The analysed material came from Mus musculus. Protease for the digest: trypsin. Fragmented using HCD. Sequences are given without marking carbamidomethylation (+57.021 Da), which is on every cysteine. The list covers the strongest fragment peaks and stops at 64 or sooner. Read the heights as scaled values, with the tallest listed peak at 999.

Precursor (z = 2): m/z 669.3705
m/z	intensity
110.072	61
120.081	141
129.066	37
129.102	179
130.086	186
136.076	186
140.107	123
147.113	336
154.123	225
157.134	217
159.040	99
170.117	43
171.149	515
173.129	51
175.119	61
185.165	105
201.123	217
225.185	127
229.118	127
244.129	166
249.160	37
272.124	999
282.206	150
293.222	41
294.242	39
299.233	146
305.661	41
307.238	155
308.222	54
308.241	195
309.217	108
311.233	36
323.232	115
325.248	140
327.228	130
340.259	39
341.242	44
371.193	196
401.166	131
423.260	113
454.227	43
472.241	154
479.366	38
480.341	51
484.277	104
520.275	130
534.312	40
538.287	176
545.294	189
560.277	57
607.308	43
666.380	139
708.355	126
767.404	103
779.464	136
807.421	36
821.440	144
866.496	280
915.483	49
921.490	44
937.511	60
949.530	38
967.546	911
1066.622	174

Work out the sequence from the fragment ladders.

A neutral mass of 1336.726 Da follows from the precursor at m/z 669.3705 with charge 2+.

y ladder as read from the C-terminus, with water plus a proton (19.018) as the base:
y1 147.113: +128.095 = K
y3 423.260: +276.147 = a mass that would fit L/I + Y
y4 538.287: +115.027 = D
y5 666.380: +128.093 = K
y6 779.464: +113.084 = L/I
y7 866.496: +87.032 = S
y8 967.546: +101.050 = T
y9 1066.622: +99.076 = V
The gap from the last y ion to the whole peptide (MH+) is 271.11, which corresponds to a mass that would fit D + R

Here is the b series, read from the N-terminus and starting from a proton (1.007):
b1 159.040: +158.033 = D with the terminal +43.01
b2 272.124: +113.084 = L/I
b3 371.193: +99.069 = V
b4 472.241: +101.048 = T
b 915.483: +443.242 = unidentified residues
The last b ion falls 404.24 short of MH+ minus water, which corresponds to unidentified residues

Partial sequence: (carb)-DLVTSLKD(276.147 Da)K. L = Leu or Ile.

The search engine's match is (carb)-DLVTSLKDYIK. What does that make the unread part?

276.147 = YI (calculated 276.147)
The whole peptide comes to 1336.724 Da, against 1336.726 measured.

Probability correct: 90%
Annotation: 129.10 -> y1-H2O | 130.09 -> y1-NH3 | 136.08 -> Y immonium | 147.11 -> y1 | 159.04 -> b1 | 173.13 -> internal VT-CO | 201.12 -> internal VT | 244.13 -> a2 | 272.12 -> b2 | 371.19 -> b3 | 423.26 -> y3 | 454.23 -> b4-H2O | 472.24 -> b4 | 484.28 -> y8++ | 520.28 -> y4-H2O | 538.29 -> y4 | 666.38 -> y5 | 779.46 -> y6 | 866.50 -> y7 | 915.48 -> b8 | 949.53 -> y8-H2O | 967.55 -> y8 | 1066.62 -> y9